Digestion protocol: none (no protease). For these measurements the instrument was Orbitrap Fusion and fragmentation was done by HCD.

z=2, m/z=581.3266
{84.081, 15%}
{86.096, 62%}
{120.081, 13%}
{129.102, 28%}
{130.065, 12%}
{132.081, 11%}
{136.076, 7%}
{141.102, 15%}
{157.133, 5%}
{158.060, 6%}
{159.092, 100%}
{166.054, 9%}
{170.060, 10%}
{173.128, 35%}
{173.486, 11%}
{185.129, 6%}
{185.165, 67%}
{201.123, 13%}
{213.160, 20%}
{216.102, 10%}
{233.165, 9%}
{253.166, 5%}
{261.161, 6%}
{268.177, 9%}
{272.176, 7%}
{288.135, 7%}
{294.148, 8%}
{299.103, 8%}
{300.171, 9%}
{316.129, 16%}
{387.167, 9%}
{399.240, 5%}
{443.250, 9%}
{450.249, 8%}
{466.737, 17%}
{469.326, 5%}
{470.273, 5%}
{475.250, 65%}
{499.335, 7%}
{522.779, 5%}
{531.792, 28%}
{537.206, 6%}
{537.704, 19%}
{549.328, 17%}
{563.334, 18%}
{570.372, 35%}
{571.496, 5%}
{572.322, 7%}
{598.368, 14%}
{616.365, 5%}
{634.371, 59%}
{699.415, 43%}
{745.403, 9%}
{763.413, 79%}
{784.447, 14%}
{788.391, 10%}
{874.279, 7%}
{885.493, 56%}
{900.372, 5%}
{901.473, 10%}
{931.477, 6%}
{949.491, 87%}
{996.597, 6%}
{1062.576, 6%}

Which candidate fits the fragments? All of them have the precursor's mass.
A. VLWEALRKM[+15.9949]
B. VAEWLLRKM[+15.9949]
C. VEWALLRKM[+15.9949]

Answer: A
The matched b and y ions number 13 for A, 7 for B and 7 for C.

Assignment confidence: near certain, 99%
Matched peaks: [(84.081, "imm. K-NH3"), (86.096, "imm. L/I"), (157.133, "int(AL-CO)"), (159.092, "imm. W"), (166.054, "y_1"), (185.129, "int(AL)"), (185.165, "a_2"), (213.160, "b_2"), (272.176, "int(LW-CO)"), (288.135, "int(WE-CO)"), (294.148, "y_2"), (300.171, "int(LW)"), (316.129, "int(WE)"), (387.167, "int(WEA)"), (399.240, "b_3"), (443.250, "y_7-CH4SO 2+"), (450.249, "y_3"), (466.737, "y_7-NH3 2+"), (469.326, "int(ALRK)"), (470.273, "int(EALR)"), (475.250, "y_7 2+"), (499.335, "y_4-CH4SO"), (531.792, "y_8 2+"), (549.328, "precursor-CH4SO 2+"), (563.334, "y_4"), (570.372, "y_5-CH4SO"), (572.322, "precursor-H2O 2+"), (634.371, "y_5"), (699.415, "y_6-CH4SO"), (745.403, "y_6-H2O"), (763.413, "y_6"), (885.493, "y_7-CH4SO"), (931.477, "y_7-H2O"), (949.491, "y_7"), (996.597, "b_8"), (1062.576, "y_8")]